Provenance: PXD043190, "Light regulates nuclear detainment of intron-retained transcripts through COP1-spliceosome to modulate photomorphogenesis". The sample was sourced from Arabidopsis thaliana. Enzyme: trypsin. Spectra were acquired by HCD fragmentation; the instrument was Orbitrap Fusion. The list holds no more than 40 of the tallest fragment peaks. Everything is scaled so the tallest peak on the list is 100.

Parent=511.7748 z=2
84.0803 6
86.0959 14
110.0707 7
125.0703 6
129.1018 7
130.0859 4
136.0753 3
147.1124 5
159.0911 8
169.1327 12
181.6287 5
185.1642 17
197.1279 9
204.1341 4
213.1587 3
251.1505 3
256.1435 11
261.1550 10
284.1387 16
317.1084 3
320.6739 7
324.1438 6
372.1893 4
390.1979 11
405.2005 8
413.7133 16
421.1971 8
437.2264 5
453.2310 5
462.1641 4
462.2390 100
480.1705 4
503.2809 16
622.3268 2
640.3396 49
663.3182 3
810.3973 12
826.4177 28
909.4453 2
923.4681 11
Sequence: VPWHIEGGK (very high)
Calculated monoisotopic mass: 1021.5345 Da
Error: +0.5 ppm
Matched intensity: 87%
Cleavages seen: 8 of 8
Measured neutral mass: 1021.535 Da
Order not fixed by the main ion series: none
Peak identities:
immonium K-17: 84.0803
immonium L/I: 86.0959
immonium H: 110.0707
y1-18: 129.1018
y1-17: 130.0859
y1: 147.1124
immonium W: 159.0911
a2: 169.1327
b2: 197.1279
y2: 204.1341
int(HI): 251.1505
int(PW-28): 256.1435
y3: 261.1550
int(PW): 284.1387
y6(2+): 320.6739
int(WH): 324.1438
y4-18: 372.1893
y4: 390.1979
y7-17(2+): 405.2005
y7(2+): 413.7133
int(PWH): 421.1971
int(WHI): 437.2264
y8-18(2+): 453.2310
y8(2+): 462.2390
y5: 503.2809
y6-18: 622.3268
y6: 640.3396
int(PWHIE): 663.3182
y7: 826.4177
y8: 923.4681